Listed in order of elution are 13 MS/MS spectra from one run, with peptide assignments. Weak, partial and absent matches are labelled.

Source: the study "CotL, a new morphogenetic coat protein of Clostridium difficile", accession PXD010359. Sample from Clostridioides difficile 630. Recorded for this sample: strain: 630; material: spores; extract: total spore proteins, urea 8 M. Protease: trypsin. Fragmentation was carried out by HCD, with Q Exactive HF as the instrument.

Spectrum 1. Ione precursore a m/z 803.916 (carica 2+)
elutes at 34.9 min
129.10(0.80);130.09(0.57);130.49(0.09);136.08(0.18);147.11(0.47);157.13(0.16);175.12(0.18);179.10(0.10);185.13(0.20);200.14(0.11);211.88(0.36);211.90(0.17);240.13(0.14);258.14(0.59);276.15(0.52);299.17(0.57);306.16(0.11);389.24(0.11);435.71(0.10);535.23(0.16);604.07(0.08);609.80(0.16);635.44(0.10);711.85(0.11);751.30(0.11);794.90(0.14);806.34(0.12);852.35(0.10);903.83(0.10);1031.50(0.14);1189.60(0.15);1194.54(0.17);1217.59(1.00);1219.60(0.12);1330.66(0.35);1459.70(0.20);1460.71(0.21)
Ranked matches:
- LANLYNRENEIEK with an M+1 precursor [very high, 99%]
Calculated mass: 1604.8158 Da; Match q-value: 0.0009
Annotation: 147.11: y1; 276.15: y2; 389.24: y3; 1031.50: y8; 185.13: b2; 299.17: b3; 1217.59: b10; 1330.66: b11; 1459.70: b12; 129.10: y1-H2O; 130.09: y1-NH3; 258.14: y2-H2O; 157.13: a2; 794.90: p-NH3^2; 136.08: Imm-Y; 1460.71: b12 iso1

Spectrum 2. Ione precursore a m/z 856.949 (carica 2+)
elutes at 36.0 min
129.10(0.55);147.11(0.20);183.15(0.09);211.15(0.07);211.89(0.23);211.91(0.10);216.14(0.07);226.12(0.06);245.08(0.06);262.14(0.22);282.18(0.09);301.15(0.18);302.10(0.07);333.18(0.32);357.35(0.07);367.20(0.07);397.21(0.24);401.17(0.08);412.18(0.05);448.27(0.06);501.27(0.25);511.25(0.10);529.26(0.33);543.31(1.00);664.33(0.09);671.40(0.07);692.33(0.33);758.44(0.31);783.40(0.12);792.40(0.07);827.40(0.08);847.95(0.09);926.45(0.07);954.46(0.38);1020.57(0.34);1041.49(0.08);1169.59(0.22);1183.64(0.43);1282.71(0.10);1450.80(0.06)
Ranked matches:
- KGDEVYYVSKPLADK with an M+1 precursor [very high, 99%]
Calculated mass: 1710.8829 Da; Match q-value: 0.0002
Annotation: 147.11: y1; 262.14: y2; 333.18: y3; 543.31: y5; 671.40: y6; 758.44: y7; 1020.57: y9; 1183.64: y10; 1282.71: y11; 792.40: y14^2; 301.15: b3; 529.26: b5; 692.33: b6; 954.46: b8; 1041.49: b9; 1169.59: b10; 783.40: b14^2; 129.10: y1-H2O; 412.18: b4-H2O; 511.25: b5-H2O; 501.27: a5; 664.33: a6; 847.95: p-NH3^2; 183.15: int(PL-CO); 211.15: int(PL); 216.14: int(SK); 245.08: int(DE); 282.18: int(PLA); 302.10: int(GDE); 397.21: int(PLAD); 401.17: int(GDEV)

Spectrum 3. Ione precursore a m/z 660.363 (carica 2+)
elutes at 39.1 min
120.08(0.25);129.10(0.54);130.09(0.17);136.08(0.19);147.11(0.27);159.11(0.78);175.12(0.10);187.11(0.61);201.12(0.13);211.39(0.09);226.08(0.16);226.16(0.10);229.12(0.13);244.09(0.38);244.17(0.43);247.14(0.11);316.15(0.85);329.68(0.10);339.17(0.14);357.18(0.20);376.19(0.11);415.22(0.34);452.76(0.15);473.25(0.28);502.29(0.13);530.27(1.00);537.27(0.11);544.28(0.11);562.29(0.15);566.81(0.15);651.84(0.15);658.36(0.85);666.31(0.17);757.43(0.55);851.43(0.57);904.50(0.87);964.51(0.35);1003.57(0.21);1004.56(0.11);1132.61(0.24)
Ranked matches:
- SVEVFVKGPGSGR with an M+1 precursor [very high, 99%]
Calculated mass: 1317.7041 Da; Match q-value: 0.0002
Annotation: 175.12: y1; 473.25: y5; 530.27: y6; 658.36: y7; 329.68: y7^2; 757.43: y8; 904.50: y9; 452.76: y9^2; 1003.57: y10; 502.29: y10^2; 1132.61: y11; 566.81: y11^2; 187.11: b2; 316.15: b3; 415.22: b4; 562.29: b5; 544.28: b5-H2O; 159.11: a2; 201.12: int(VE-CO); 229.12: int(VE); 247.14: int(VF); 376.19: int(EVF); 120.08: Imm-F

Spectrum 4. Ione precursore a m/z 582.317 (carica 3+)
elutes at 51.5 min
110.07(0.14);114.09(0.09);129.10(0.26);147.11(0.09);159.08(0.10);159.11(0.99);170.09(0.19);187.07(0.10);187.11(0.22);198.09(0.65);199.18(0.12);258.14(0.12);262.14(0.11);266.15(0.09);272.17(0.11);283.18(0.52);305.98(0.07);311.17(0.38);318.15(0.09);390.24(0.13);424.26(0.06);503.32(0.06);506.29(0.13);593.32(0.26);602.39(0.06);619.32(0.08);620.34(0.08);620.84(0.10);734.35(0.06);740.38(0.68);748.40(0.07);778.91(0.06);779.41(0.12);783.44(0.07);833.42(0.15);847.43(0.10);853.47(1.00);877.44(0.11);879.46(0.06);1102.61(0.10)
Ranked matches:
- SVSVMHGNLTDVIKDK with an M+2 precursor [high, 90%]
Calculated mass: 1741.9033 Da; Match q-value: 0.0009
Annotation: 147.11: y1; 262.14: y2; 390.24: y3; 503.32: y4; 602.39: y5; 1102.61: y10; 620.34: y11^2; 778.91: y14^2; 187.11: b2; 129.10: y1-H2O; 159.11: a2; 318.15: int(SVM); 110.07: Imm-H; 620.84: y11^2 iso1; 779.41: y14^2 iso1

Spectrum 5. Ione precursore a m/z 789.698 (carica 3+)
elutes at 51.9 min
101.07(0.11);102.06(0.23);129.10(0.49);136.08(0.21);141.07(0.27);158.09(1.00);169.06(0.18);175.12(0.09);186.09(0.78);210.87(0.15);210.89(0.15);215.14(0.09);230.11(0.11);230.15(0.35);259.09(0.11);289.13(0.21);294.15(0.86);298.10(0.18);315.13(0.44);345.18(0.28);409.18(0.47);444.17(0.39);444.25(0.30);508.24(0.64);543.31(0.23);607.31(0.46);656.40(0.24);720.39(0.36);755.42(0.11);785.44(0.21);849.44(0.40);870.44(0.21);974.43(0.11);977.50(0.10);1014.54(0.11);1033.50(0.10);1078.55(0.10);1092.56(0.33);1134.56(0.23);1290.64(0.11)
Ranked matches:
- NAEEIC[Carbamidomethyl]KEANETQELVVDM[Oxidation]K with an M+1 precursor [high, 85%]
- NAEEIC[Carbamidomethyl]KEAN[Deamidated]ETQELVVDM[Oxidation]K [very low, 10%]
The extra dalton could be deamidation or an isotope peak.
Calculated mass: 2365.0777 Da; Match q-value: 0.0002
Annotation (top candidate): 294.15: y2; 409.18: y3; 508.24: y4; 607.31: y5; 720.39: y6; 849.44: y7; 977.50: y8; 1078.55: y9; 186.09: b2; 315.13: b3; 444.17: b4; 974.43: b8; 129.10: y1-H2O; 230.15: y2-CH4SO; 345.18: y3-CH4SO; 444.25: y4-CH4SO; 543.31: y5-CH4SO; 656.40: y6-CH4SO; 785.44: y7-CH4SO; 1014.54: y9-CH4SO; 169.06: b2-NH3; 298.10: b3-NH3; 158.09: a2; 230.11: int(TQ); 259.09: int(EE); 289.13: int(C[Carbamidomethyl]K); 101.07: Imm-Q; 102.06: Imm-E

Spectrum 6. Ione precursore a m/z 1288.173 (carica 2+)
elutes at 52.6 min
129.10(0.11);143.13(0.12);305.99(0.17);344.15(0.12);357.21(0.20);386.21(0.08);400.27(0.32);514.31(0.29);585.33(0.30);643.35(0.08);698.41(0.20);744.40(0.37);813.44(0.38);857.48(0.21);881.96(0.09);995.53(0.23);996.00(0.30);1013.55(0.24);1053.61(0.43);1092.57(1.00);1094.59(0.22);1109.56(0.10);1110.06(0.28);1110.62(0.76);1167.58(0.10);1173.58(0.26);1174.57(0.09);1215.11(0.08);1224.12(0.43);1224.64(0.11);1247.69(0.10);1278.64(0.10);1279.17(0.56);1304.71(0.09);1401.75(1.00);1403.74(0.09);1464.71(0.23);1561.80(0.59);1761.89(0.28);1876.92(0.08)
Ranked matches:
- IKDLDIDTVC[Carbamidomethyl]PGHGPVLTENPRK with an M+1 precursor [very high, 99%]
Calculated mass: 2573.3272 Da; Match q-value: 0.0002
Annotation: 400.27: y3; 514.31: y4; 643.35: y5; 744.40: y6; 857.48: y7; 1053.61: y9; 1110.62: y10; 1247.69: y11; 1304.71: y12; 1401.75: y13; 1561.80: y14; 1761.89: y16; 1876.92: y17; 995.53: y18^2; 1109.56: y20^2; 357.21: b3; 585.33: b5; 698.41: b6; 813.44: b7; 1013.55: b9; 1173.58: b10; 1464.71: b13; 129.10: y1-H2O; 1279.17: p-NH3^2; 344.15: int(DLD); 1110.06: y20^2 iso1

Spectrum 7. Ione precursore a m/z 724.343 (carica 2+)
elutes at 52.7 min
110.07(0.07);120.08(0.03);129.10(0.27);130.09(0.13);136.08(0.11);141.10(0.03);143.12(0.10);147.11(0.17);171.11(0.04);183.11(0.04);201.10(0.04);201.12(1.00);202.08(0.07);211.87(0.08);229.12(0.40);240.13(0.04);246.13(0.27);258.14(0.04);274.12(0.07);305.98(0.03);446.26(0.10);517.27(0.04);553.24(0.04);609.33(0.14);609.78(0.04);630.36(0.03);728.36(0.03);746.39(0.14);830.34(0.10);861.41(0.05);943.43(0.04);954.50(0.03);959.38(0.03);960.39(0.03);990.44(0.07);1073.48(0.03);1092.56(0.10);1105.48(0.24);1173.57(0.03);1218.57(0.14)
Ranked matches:
- DILDEDHYGLEK with an M+1 precursor [very high, 99%]
Calculated mass: 1445.6674 Da; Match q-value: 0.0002
Annotation: 147.11: y1; 446.26: y4; 609.33: y5; 746.39: y6; 861.41: y7; 1105.48: y9; 553.24: y9^2; 1218.57: y10; 609.78: y10^2; 229.12: b2; 129.10: y1-H2O; 130.09: y1-NH3; 258.14: y2-H2O; 201.12: a2; 143.12: int(GL-CO); 171.11: int(GL); 110.07: Imm-H; 136.08: Imm-Y

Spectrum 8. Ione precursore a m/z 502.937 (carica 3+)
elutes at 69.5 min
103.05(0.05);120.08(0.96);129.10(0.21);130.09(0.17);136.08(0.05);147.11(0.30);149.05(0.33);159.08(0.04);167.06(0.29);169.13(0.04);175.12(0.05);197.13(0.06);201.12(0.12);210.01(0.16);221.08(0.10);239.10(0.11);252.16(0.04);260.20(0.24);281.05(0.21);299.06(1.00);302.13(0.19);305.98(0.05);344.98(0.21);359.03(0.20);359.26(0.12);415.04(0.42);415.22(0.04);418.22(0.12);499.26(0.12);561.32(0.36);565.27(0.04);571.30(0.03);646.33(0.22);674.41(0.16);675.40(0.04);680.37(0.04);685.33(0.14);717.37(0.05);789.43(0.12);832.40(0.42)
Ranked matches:
- FNRIDADLSDVLK with an M+1 precursor [very high, 99%]
Calculated mass: 1504.7886 Da; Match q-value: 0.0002
Annotation: 147.11: y1; 260.20: y2; 359.26: y3; 561.32: y5; 674.41: y6; 789.43: y7; 418.22: b3; 646.33: b5; 717.37: b6; 832.40: b7; 129.10: y1-H2O; 130.09: y1-NH3; 565.27: b10-H2O^2; 201.12: int(LS); 302.13: int(SDV); 415.22: int(LSDV); 499.26: int(NRID); 120.08: Imm-F

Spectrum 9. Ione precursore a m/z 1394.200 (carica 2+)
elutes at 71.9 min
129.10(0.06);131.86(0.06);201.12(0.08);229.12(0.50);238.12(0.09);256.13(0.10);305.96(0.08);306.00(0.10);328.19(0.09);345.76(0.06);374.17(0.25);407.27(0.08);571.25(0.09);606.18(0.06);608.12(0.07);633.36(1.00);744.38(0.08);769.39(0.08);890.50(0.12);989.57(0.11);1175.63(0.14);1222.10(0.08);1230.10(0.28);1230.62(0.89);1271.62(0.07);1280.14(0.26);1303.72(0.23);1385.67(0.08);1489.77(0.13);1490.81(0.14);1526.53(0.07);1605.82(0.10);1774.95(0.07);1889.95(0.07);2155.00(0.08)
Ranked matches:
- VEVPASWEN[Deamidated]AVDADKGEVKEPEFIK [low, 60%]
- VEVPASWENAVDADKGEVKEPEFIK with an M+1 precursor [very low, 30%]
The extra dalton could be deamidation or an isotope peak.
Annotation (top candidate): 407.27: y3; 633.36: y5; 890.50: y7; 989.57: y8; 1175.63: y10; 1303.72: y11; 1489.77: y13; 1774.95: y16; 1889.95: y17; 1230.62: y22^2; 1280.14: y23^2; 229.12: b2; 328.19: b3; 769.39: b7; 2155.00: b20; 129.10: y1-H2O; 744.38: y6-H2O; 1222.10: y22-NH3^2; 1271.62: y23-NH3^2; 201.12: a2; 1385.67: p-NH3^2; 238.12: int(PAS-H2O); 256.13: int(PAS); 374.17: int(PEF); 571.25: int(PASWE)

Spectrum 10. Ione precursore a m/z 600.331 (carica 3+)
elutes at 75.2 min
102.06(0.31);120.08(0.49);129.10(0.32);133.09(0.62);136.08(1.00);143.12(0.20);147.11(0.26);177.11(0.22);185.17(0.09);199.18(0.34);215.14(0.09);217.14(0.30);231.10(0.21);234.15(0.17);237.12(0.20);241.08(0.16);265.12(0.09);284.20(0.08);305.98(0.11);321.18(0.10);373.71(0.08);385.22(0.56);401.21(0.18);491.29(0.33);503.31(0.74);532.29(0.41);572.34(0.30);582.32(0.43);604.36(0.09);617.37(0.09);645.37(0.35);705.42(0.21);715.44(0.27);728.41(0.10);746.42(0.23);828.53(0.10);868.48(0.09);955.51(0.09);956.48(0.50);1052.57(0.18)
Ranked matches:
- RLN[Deamidated]FITPSYTIGISSK with an M+1 precursor [high, 90%]
Calculated mass: 1796.9673 Da
Annotation: 147.11: y1; 234.15: y2; 321.18: y3; 491.29: y5; 604.36: y6; 705.42: y7; 868.48: y8; 955.51: y9; 1052.57: y10; 385.22: b3; 532.29: b4; 645.37: b5; 746.42: b6; 373.71: b6^2; 129.10: y1-H2O; 728.41: b6-H2O; 617.37: a5; 215.14: int(IT); 237.12: int(YT-CO); 265.12: int(YT); 284.20: int(IGI); 120.08: Imm-F; 136.08: Imm-Y

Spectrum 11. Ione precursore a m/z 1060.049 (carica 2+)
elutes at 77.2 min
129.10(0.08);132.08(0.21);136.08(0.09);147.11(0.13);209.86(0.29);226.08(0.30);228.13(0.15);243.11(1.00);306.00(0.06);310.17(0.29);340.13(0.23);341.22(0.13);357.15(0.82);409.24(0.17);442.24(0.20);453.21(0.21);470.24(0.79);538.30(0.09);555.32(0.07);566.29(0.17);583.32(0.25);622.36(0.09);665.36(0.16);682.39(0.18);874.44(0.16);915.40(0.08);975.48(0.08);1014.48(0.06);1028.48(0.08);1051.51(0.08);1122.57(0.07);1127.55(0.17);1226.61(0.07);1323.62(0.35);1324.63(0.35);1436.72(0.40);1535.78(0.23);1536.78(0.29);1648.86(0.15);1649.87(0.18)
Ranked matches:
- NQNLLVISNFTHDNVVYK with an M+1 precursor [low, 50%]
- NQNILVISNFTHDNVVYK with an M+1 precursor [low, 50%]
I/L variants: identical fragment masses.
Annotation (top candidate): 147.11: y1; 310.17: y2; 409.24: y3; 622.36: y5; 874.44: y7; 975.48: y8; 1122.57: y9; 1323.62: y11; 1436.72: y12; 1535.78: y13; 1648.86: y14; 243.11: b2; 357.15: b3; 470.24: b4; 583.32: b5; 682.39: b6; 129.10: y1-H2O; 226.08: b2-NH3; 340.13: b3-NH3; 453.21: b4-NH3; 566.29: b5-NH3; 665.36: b6-NH3; 442.24: a4; 555.32: a5; 228.13: int(NL); 341.22: int(NLL); 136.08: Imm-Y; 1324.63: y11 iso1; 1536.78: y13 iso1; 1649.87: y14 iso1

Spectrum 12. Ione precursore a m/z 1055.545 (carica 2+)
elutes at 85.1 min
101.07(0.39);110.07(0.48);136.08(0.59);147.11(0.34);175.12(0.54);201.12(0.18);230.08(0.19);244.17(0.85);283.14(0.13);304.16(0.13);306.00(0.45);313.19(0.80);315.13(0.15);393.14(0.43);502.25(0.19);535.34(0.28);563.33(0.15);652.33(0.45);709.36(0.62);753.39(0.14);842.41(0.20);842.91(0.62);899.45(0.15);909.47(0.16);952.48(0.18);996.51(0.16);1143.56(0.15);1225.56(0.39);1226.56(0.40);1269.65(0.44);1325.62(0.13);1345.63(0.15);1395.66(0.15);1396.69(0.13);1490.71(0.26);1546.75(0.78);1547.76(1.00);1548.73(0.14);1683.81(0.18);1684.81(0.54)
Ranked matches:
- ALQLHGGYGFIKDYEIER with an M+1 precursor [high, 90%]
Calculated mass: 2108.0691 Da; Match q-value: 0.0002
Annotation: 175.12: y1; 304.16: y2; 709.36: y5; 952.48: y7; 1269.65: y10; 1546.75: y13; 1683.81: y14; 842.41: y14^2; 313.19: b3; 563.33: b5; 101.07: Imm-Q; 110.07: Imm-H; 136.08: Imm-Y; 842.91: y14^2 iso1; 1547.76: y13 iso1; 1684.81: y14 iso1

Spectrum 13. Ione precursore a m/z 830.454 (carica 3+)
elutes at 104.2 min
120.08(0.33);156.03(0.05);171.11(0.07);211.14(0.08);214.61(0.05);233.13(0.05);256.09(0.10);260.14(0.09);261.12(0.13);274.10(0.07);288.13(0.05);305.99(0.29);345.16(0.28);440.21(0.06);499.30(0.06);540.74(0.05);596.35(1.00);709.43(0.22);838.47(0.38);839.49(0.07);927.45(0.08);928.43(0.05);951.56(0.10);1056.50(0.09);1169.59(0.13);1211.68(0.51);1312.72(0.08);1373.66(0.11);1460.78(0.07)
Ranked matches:
- GDTIALM[Oxidation]TPIFTPYLEIPNLPR with an M+1 precursor [high, 90%]
Calculated mass: 2487.3083 Da; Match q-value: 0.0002
Annotation: 499.30: y4; 596.35: y5; 709.43: y6; 838.47: y7; 951.56: y8; 1211.68: y10; 1312.72: y11; 274.10: b3; 256.09: b3-H2O; 440.21: b5-H2O; 211.14: int(PI); 233.13: int(PY-CO); 261.12: int(PY); 120.08: Imm-F